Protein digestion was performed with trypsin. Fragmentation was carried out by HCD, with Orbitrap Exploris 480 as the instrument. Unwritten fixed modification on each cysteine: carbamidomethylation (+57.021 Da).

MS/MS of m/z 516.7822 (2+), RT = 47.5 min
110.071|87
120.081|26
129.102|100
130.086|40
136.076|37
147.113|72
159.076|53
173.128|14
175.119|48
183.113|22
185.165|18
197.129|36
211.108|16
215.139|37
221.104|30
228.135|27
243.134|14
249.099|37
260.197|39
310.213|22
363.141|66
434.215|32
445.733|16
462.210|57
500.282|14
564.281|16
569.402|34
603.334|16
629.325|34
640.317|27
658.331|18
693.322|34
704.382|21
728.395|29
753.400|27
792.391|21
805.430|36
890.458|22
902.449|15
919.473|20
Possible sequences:
  LNTTEDVLK, confident
Modified residues: none
Formula: C44H77N11O17
Calculated monoisotopic mass: 1031.5499 Da
Explained intensity: 30%
Backbone bonds with an ion: 6 of 8
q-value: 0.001
Peptide ends: one end was not made by the enzyme
Peak identities: y(1) +K 147.113; y(2) +L 260.197; y(5) +EDV 603.334; y(6) +T 704.382; y(7) +T 805.430; y(8) +N 919.473; b(2) +LN 228.135; y(1)-H2O 129.102; y(1)-NH3 130.086; y(8)-NH3 902.449; b(2)-NH3 211.108